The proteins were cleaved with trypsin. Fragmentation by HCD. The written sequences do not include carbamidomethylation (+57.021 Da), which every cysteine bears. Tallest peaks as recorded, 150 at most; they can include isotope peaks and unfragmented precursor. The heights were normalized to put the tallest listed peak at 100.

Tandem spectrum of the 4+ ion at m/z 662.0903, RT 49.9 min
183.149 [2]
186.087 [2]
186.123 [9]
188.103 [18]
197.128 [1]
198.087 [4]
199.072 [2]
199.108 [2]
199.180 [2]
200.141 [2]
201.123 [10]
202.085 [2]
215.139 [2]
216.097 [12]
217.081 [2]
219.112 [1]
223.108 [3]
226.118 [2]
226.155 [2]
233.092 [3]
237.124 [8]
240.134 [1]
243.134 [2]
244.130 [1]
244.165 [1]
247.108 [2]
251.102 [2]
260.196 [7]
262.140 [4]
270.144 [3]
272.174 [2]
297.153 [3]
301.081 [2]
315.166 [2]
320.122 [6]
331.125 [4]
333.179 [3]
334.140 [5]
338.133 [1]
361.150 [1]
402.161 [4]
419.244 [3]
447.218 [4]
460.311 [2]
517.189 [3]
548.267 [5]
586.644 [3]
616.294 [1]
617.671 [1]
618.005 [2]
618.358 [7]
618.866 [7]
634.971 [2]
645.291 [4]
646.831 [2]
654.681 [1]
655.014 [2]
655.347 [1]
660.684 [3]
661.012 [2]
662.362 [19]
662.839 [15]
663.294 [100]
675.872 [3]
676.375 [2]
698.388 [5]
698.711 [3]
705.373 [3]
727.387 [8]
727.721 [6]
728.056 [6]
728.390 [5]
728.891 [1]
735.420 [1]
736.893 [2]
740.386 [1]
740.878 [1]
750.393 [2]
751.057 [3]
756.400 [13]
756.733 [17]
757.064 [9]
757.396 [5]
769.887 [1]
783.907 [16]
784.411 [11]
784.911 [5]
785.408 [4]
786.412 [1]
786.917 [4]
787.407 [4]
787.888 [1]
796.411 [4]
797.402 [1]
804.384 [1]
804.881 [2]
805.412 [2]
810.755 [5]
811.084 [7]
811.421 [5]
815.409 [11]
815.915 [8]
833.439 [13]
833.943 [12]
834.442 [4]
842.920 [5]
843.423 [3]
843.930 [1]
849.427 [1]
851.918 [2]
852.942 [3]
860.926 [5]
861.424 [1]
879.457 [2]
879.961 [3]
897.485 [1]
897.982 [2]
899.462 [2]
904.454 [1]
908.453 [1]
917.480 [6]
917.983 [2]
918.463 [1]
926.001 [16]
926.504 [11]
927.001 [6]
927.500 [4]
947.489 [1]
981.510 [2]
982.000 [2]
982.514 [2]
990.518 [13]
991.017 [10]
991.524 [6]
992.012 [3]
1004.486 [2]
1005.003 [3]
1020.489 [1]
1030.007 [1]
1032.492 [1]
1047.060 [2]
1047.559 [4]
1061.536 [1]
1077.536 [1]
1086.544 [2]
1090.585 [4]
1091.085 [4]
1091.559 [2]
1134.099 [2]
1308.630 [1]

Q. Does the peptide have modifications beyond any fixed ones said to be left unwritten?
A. Nope.

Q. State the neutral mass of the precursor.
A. It is 2644.332 Da, since (m/z − 1.00728) × 4 gives that value.

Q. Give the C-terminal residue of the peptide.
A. Lysine (K)

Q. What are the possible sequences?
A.
#1 NTYSSLEGKVSEDKSREFQSLLK, probability 0.99

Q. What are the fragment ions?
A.
- int(GK), 186.12
- a2, 188.10
- b2-H2O, 198.09
- b2-NH3, 199.07
- int(SL), 201.12
- int(LE-CO), 215.14
- b2, 216.10
- int(SE), 217.08
- int(YS-CO), 223.11
- int(YS-H2O), 233.09
- int(LE), 243.13
- int(DK), 244.13
- int(YS), 251.10
- y2, 260.20
- int(EGK-H2O), 297.15
- int(EGK), 315.17
- int(YSS-H2O), 320.12
- int(YSS), 338.13
- b3-H2O, 361.15
- y4, 460.31
- y16^3, 617.67
- y16^3 iso1, 618.01
- y10^2, 618.36
- y11^2, 675.87
- y11^2 iso1, 676.38
- y18^3, 698.39
- y19^3, 727.39
- y19^3 iso1, 727.72
- y19^3 iso2, 728.06
- y19^3 iso3, 728.39
- y12^2, 740.39
- y20^3, 756.40
- y20^3 iso1, 756.73
- y20^3 iso2, 757.06
- y20^3 iso3, 757.40
- y13^2, 783.91
- y13^2 iso1, 784.41
- y13^2 iso2, 784.91
- y13^2 iso3, 785.41
- b15-H2O^2, 804.38
- b15-NH3^2, 804.88
- y21^3, 810.76
- y21^3 iso1, 811.08
- y21^3 iso2, 811.42
- y14^2, 833.44
- y14^2 iso1, 833.94
- y14^2 iso2, 834.44
- y15^2, 897.49
- y15^2 iso1, 897.98
- y16-NH3^2, 917.48
- y16-NH3^2 iso1, 917.98
- y16^2, 926.00
- y16^2 iso1, 926.50
- y16^2 iso2, 927.00
- y16^2 iso3, 927.50
- y17-H2O^2, 981.51
- y17^2, 990.52
- y17^2 iso1, 991.02
- y17^2 iso2, 991.52
- b18-H2O^2, 1020.49
- y18^2, 1047.06
- y18^2 iso1, 1047.56
- b10-H2O, 1061.54
- y19^2, 1090.59
- y19^2 iso1, 1091.09
- y20^2, 1134.10

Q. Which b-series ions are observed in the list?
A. b2.